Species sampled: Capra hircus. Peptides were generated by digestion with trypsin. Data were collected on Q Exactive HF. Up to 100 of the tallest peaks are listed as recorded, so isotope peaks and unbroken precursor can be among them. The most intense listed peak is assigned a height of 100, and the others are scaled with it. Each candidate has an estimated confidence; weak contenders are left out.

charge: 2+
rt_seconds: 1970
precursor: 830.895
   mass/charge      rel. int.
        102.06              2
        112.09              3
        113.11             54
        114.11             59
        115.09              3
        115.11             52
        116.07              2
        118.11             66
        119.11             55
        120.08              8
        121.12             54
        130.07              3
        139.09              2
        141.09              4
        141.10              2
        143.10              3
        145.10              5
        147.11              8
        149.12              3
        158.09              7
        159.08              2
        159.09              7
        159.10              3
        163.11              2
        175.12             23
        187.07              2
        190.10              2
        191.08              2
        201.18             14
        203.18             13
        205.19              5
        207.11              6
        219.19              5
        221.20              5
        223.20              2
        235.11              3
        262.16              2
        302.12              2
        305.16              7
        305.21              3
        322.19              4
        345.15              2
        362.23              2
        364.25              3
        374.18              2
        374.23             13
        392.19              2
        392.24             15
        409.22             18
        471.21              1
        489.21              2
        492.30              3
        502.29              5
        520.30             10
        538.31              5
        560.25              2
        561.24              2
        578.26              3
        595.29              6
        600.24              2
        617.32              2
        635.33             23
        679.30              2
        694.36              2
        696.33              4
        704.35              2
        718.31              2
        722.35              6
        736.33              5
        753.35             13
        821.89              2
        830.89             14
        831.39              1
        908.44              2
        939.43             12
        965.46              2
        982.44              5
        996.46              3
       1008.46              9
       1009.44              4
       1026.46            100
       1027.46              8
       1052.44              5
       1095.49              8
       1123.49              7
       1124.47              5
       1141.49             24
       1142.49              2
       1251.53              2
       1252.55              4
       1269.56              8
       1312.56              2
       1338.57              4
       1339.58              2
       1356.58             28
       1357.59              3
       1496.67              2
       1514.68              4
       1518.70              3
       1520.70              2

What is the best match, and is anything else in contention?
(itraq8)-SQN(deam)SWGTGESFR
Certainty: near certain

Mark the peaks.
102.06 Imm-E, 112.09 Imm-R-NH3, 113.11 tag reporter, 114.11 tag reporter, 115.11 tag reporter, 118.11 tag reporter, 119.11 tag reporter, 121.12 tag reporter, 158.09 y1-NH3, 159.08 GT internal, 159.09 Imm-W, 175.12 y1, 187.07 GE internal, 207.11 SF-CO internal, 235.11 SF internal, 305.16 y2-NH3, 322.19 y2, 364.25 a1, 392.19 y3-NH3, 392.24 b1, 409.22 y3, 492.30 a2, 502.29 b2-H2O, 520.30 b2, 578.26 y5-NH3, 595.29 y5, 617.32 b3-H2O, 635.33 b3, 679.30 y6-NH3, 696.33 y6, 704.35 b4-H2O, 722.35 b4, 736.33 y7-NH3, 753.35 y7, 821.89 precursor-H2O++, 830.89 precursor++, 908.44 b5, 939.43 y8, 965.46 b6, 1008.46 y9-H2O, 1009.44 y9-NH3, 1026.46 y9, 1027.46 y9 isotope, 1123.49 y10-H2O, 1124.47 y10-NH3, 1141.49 y10, 1142.49 y10 isotope, 1251.53 y11-H2O, 1252.55 y11-NH3, 1269.56 y11

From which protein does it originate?
Lamin-B2 (LMNB2, A0A452EGB7), residues 552 to 563; it is shared, with other genes numbering 1.

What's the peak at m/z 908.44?
The signal at m/z 908.44 is annotated b5: the first 5 residues (SQNSW), charge 1+.

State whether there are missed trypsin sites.
No.